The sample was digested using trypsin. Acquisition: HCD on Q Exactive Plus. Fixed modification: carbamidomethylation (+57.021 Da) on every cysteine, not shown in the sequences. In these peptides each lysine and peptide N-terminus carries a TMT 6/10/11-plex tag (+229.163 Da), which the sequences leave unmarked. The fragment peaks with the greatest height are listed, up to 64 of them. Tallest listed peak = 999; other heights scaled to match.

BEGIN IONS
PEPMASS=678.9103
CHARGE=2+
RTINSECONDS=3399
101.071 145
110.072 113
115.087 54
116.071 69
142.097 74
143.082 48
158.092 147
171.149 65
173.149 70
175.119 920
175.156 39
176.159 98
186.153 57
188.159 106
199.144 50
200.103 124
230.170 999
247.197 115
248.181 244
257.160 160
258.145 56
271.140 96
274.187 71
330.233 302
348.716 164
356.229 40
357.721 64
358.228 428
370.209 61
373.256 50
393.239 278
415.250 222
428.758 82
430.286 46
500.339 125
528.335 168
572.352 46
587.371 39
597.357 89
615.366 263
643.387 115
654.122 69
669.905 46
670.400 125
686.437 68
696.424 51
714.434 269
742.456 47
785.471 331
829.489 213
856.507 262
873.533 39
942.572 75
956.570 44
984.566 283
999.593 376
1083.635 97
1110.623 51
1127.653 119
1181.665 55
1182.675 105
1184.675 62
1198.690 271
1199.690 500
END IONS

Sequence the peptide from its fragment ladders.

The precursor at m/z 678.9103, charge 2+, has a neutral mass of 1355.806 Da.

Beginning at water plus a proton (19.018), read the y ions from the C-terminus:
y1 175.119: +156.101 = R
y2 274.187: +99.068 = V
y3 373.256: +99.069 = V
y5 572.352: +199.096 = perhaps A + Q (order unknown)
y6 643.387: +71.035 = A
y7 742.456: +99.069 = V
y8 829.489: +87.033 = S
y9 942.572: +113.083 = L/I
y10 999.593: +57.021 = G
Step from the last y ion to MH+: 357.22 = Q with the terminal +229.16

b ions, from the N-terminus, starting at a proton (1.007):
b1 358.228: +357.221 = Q with the terminal +229.16
b2 415.250: +57.022 = G
b3 528.335: +113.085 = L/I
b4 615.366: +87.031 = S
b5 714.434: +99.068 = V
b6 785.471: +71.037 = A
b7 856.507: +71.036 = A
b8 984.566: +128.059 = Q
b9 1083.635: +99.069 = V
MH+ less water exceeds the last b ion by 255.17, corresponding to perhaps R + V (order unknown)

Peptide: QGLSVAAQVVR | calculated mass: 1355.809 Da. Caveat: nothing in these steps tells L from I.

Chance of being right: 99%
Ions assigned: 101.071 immonium Q; 115.087 internal AA-CO; 143.082 internal AA; 158.092 y(1)-NH3; 171.149 internal VV-CO; 175.119 y(1); 199.144 internal VV; 200.103 internal AQ; 230.170 intact tag; 257.160 y(2)-NH3; 258.145 internal GLS; 271.140 internal AAQ; 274.187 y(2); 330.233 a(1); 356.229 y(3)-NH3; 358.228 b(1); 370.209 internal VAAQ; 373.256 y(3); 415.250 b(2); 500.339 a(3); 528.335 b(3); 572.352 y(5); 587.371 a(4); 597.357 b(4)-H2O; 615.366 b(4); 643.387 y(6); 669.905 precursor-H2O²⁺; 670.400 precursor-NH3²⁺; 686.437 a(5); 696.424 b(5)-H2O; 714.434 b(5); 742.456 y(7); 785.471 b(6); 829.489 y(8); 856.507 b(7); 942.572 y(9); 956.570 a(8); 984.566 b(8); 999.593 y(10); 1083.635 b(9)